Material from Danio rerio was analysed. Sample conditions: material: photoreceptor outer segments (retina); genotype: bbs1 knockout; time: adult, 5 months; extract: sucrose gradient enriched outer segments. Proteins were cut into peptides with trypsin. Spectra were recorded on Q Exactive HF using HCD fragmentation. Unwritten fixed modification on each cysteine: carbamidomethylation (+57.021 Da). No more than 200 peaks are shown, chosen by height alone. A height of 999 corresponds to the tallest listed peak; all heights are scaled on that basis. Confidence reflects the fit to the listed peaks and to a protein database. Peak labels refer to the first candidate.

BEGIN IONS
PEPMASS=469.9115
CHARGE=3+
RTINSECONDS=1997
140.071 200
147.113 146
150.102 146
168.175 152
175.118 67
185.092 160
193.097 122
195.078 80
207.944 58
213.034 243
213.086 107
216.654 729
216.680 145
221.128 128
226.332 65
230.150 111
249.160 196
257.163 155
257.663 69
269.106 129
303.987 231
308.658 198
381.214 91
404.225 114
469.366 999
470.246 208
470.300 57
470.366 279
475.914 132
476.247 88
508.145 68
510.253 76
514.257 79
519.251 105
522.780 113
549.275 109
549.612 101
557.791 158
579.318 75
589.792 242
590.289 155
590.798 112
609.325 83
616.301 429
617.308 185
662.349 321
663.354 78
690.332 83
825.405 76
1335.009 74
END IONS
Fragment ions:
- 147.113: y1+
- 230.150: b2+
- 381.214: y3+
- 510.253: y4+
- 514.257: b9++
- 557.791: y10-CH4SO++
- 589.792: y10++
- 590.289: y10++ M+1
- 609.325: y5+
Suggested sequence: TKPPEM[Oxidation]VVEAYK
Confidence: 90%
Mods: oxidation on M6
Formula: C63H102N14O20S
Intensity explained: 14%
Bond coverage: 5 of 11
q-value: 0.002
Taxon: Danio rerio